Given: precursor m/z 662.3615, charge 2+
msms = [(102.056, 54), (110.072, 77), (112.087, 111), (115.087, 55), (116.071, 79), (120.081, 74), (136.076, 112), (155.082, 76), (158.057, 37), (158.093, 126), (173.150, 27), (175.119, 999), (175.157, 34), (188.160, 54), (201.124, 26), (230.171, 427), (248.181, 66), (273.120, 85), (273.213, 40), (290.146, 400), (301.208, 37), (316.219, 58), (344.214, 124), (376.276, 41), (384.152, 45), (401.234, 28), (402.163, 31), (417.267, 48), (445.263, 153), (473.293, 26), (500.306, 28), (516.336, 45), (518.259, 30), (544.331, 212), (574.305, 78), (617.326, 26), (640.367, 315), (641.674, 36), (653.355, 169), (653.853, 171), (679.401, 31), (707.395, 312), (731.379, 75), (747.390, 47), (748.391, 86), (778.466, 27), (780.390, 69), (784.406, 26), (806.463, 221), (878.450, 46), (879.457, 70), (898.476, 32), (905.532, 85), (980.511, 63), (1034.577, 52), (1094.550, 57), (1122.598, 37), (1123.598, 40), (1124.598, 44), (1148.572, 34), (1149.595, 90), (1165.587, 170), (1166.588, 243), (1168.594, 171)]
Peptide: (+229.16)-NTVYVVEDR
ID confidence: 0.99
Could also be: none found
Formula: C55[13C]4H95N14[15N]O19; Monoisotopic mass: 1322.7033 Da; Error: +3.9 ppm; Explained intensity: 65%; Cleavages seen: 8 of 8; From protein: Cysteine-rich and transmembrane domain-containing protein 1 (zgc:165573, A0A669BQS4); Protein positions: 94-102; Organism: Oreochromis niloticus; Measured neutral mass: 1322.708 Da; Residues whose order the peaks leave open: none
Fragment matches: imm(E) = 102.056 | imm(R-NH3) = 112.087 | imm(Y) = 136.076 | y1-NH3 = 158.093 | y1 = 175.119 | internal-TV = 201.124 | tag ion = 230.171 | y2-NH3 = 273.120 | y2 = 290.146 | a1 = 316.219 | b1 = 344.214 | y3-NH3 = 402.163 | a2 = 417.267 | b2 = 445.263 | a3 = 516.336 | y4 = 518.259 | b3 = 544.331 | y5 = 617.326 | p-H2O++ = 653.355 | p-NH3++ = 653.853 | a4 = 679.401 | b4 = 707.395 | a5 = 778.466 | y6 = 780.390 | b5 = 806.463 | y7 = 879.457 | b6 = 905.532 | y8 = 980.511 | b7 = 1034.577 | b8 = 1149.595

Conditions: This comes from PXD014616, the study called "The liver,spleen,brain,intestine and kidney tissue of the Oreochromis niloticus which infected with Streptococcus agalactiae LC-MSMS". Species of origin: Oreochromis niloticus niloticus. Conditions of this sample: fraction: 5. Digestion of the proteins employed trypsin. MS/MS on Q Exactive, fragmentation by HCD.